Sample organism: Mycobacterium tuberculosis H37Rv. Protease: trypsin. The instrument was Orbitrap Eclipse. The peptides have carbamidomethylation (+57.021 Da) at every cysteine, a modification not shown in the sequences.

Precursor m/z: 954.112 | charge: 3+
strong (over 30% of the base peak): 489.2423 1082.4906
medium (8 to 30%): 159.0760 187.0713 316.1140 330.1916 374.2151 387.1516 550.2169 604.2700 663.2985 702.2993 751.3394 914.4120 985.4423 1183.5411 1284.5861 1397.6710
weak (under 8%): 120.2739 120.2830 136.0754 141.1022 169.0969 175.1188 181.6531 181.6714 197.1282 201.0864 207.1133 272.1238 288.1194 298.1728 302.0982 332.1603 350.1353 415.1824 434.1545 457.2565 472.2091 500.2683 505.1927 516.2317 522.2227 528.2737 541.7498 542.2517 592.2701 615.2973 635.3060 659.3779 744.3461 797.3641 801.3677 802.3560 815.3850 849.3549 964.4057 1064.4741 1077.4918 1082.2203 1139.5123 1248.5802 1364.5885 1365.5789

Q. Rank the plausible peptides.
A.
1) DAEAYLGEDITDAVITTPAYFN(+0.98)DAQR, probability 99%

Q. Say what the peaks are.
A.
* 1082.4906 = y9
* 489.2423 = y4
* 1284.5861 = y11
* 387.1516 = b4
* 316.1140 = b3
* 374.2151 = y3
* 604.2700 = y5
* 550.2169 = b5
* 751.3394 = y6
* 1183.5411 = y10
* 187.0713 = b2
* 159.0760 = a2
* 1397.6710 = y12
* 985.4423 = y8
* 663.2985 = b6
* 542.2517 = y9++ iso1
* 541.7498 = y9++
* 169.0969 = int(PA)
* 136.0754 = Imm-Y
* 175.1188 = y1
* 201.0864 = int(AE)
* 522.2227 = a5
* 415.1824 = int(LGED)
* 288.1194 = a3
* 141.1022 = int(PA-CO)
* 332.1603 = int(PAY)
* 1064.4741 = y9-H2O
* 1364.5885 = b13
* 592.2701 = y10++
* 302.0982 = int(GED)
* 272.1238 = int(AEA)
* 635.3060 = a6

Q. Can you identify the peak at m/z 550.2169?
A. The m/z 550.2169 peak is b5, meaning the first 5 residues (DAEAY), charge 1+.

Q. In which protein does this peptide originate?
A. Chaperone protein DnaK (dnaK, P9WMJ9), residues 102 to 127.